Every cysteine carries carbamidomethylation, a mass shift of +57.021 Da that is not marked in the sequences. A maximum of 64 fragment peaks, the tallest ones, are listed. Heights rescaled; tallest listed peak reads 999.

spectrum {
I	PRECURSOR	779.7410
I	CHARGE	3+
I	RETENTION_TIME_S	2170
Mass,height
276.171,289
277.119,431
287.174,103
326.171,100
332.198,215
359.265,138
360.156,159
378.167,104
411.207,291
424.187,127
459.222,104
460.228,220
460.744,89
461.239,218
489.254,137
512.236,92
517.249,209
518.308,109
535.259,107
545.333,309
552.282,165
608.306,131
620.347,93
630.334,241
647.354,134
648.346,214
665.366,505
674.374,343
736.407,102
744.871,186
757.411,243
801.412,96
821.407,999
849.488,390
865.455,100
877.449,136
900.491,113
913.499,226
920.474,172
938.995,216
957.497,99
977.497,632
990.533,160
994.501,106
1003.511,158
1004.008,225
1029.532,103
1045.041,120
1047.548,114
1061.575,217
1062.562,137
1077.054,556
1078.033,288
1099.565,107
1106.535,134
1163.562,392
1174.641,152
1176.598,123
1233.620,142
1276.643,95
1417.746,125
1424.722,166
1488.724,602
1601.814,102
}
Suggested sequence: AIFEFKLPDLGEGVM[Oxidation]EGELVK (prob. 0.99)
PTMs: oxidation on M15; Elemental formula: C107H169N23O33S; Calculated monoisotopic mass: 2336.1974 Da; Precursor mass error: +1.6 ppm; Cleavages seen: 15 of 20; Measured neutral mass: 2336.201 Da
Peak labels:
m/z 821.41: y7+
m/z 977.50: y9+
m/z 1488.72: y14+
m/z 1077.05: y19++
m/z 277.12: internal FE
m/z 1163.56: y11+
m/z 849.49: b7+
m/z 674.37: y6+
m/z 545.33: y5+
m/z 411.21: y7++
m/z 276.17: internal FK
m/z 757.41: y7-CH4SO+
m/z 913.50: y9-CH4SO+
m/z 1004.01: y18++ M+1
m/z 461.24: b4+
m/z 1061.58: b9+
m/z 939.00: y17++
m/z 332.20: b3+
m/z 744.87: y14++
m/z 920.47: y8+
m/z 1424.72: y14-CH4SO+
m/z 552.28: internal FEFK
m/z 1003.51: y18++
m/z 1174.64: b10+
m/z 359.27: y3+
m/z 489.25: y9++
m/z 1106.54: y10+
m/z 608.31: b5+
m/z 424.19: internal FEF
m/z 1417.75: b13+
m/z 1045.04: y19-CH4SO++
m/z 1099.57: y11-CH4SO+
m/z 994.50: y18-H2O++
m/z 1601.81: y15+
m/z 736.41: b6+
m/z 865.46: y16++
m/z 326.17: internal LPD
m/z 801.41: y15++
m/z 1276.64: y12+
m/z 512.24: internal PDLGE
m/z 460.74: y8++

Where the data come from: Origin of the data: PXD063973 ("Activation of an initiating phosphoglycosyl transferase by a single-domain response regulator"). The biological material was derived from Myxococcus xanthus DK 1622. Sample conditions: strain: DK1622 background; material: cells. Cleaved with trypsin. Fragment spectra were generated by HCD and measured on Orbitrap Exploris 480.